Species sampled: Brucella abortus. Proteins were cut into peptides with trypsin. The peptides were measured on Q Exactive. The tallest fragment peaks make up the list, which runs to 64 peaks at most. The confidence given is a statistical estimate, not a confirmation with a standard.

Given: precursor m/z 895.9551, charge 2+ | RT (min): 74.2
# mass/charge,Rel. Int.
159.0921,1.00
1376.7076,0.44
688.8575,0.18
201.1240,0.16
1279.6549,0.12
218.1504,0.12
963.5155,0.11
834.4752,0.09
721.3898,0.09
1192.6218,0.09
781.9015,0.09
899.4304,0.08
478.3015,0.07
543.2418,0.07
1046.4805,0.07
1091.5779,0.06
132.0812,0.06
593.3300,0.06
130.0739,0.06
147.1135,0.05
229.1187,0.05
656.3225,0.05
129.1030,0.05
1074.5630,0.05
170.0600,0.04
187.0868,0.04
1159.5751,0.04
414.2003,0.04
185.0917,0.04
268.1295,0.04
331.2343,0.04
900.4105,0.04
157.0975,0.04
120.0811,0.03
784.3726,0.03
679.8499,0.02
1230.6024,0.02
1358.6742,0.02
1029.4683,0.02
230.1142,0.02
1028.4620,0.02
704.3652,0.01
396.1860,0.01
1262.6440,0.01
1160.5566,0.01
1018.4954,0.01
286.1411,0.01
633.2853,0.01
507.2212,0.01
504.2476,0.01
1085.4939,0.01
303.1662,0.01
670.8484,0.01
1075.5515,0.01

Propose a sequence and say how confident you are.
DIWPSTQEIQDFIAK, very strong, 99%

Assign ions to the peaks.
[(120.0811, "imm(F)"), (129.1030, "y1-H2O"), (147.1135, "y1"), (157.0975, "int PS-CO"), (159.0921, "imm(W)"), (185.0917, "int PS"), (201.1240, "a2"), (218.1504, "y2"), (229.1187, "b2"), (230.1142, "int TQ"), (268.1295, "int PST-H2O"), (286.1411, "int PST"), (331.2343, "y3"), (414.2003, "int PSTQ"), (478.3015, "y4"), (504.2476, "int IQDF"), (543.2418, "int PSTQE"), (593.3300, "y5"), (656.3225, "int PSTQEI"), (679.8499, "y12-H2O 2+"), (688.8575, "y12 2+"), (704.3652, "y6-NH3"), (721.3898, "y6"), (781.9015, "y13 2+"), (834.4752, "y7"), (963.5155, "y8"), (1091.5779, "y9"), (1192.6218, "y10"), (1279.6549, "y11"), (1376.7076, "y12")]